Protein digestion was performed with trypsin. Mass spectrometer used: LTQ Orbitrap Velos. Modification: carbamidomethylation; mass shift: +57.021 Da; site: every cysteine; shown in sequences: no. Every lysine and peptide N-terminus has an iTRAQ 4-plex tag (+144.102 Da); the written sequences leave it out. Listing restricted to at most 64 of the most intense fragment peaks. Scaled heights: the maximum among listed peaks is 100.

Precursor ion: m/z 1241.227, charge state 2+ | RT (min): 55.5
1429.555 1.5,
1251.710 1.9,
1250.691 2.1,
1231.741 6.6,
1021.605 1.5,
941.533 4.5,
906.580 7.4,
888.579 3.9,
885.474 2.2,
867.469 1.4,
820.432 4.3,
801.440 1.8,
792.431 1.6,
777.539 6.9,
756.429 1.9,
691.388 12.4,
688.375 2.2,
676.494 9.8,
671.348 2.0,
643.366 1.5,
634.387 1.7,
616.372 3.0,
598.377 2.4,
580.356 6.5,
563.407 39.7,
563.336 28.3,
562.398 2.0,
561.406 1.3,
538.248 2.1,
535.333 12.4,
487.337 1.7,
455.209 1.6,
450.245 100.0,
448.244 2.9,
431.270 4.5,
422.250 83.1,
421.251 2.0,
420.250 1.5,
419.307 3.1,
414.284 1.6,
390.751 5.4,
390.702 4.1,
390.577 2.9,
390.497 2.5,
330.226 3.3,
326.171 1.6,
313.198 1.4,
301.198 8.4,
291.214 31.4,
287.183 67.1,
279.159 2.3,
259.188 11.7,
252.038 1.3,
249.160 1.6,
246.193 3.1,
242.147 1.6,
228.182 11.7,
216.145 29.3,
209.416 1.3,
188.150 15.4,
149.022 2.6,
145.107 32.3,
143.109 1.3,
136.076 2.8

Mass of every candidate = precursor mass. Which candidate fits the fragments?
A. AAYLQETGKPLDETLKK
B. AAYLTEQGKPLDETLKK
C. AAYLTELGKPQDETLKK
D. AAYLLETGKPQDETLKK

A (AAYLQETGKPLDETLKK).

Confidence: 0.99
Labelled peaks:
291.214: y1
563.407: y2
676.494: y3
777.539: y4
906.580: y5
1021.605: y6
1231.741: y8
616.372: y8(2+)
216.145: b1
287.183: b2
450.245: b3
563.336: b4
691.388: b5
820.432: b6
1250.691: b9
888.579: y5-H2O
188.150: a1
259.188: a2
422.250: a3
535.333: a4
792.431: a6
242.147: LQ internal
326.171: PLD internal
330.226: GK internal
431.270: TGK internal
455.209: PLDE internal
487.337: TLK internal
136.076: Imm-Y
145.107: intact tag
1251.710: b9+i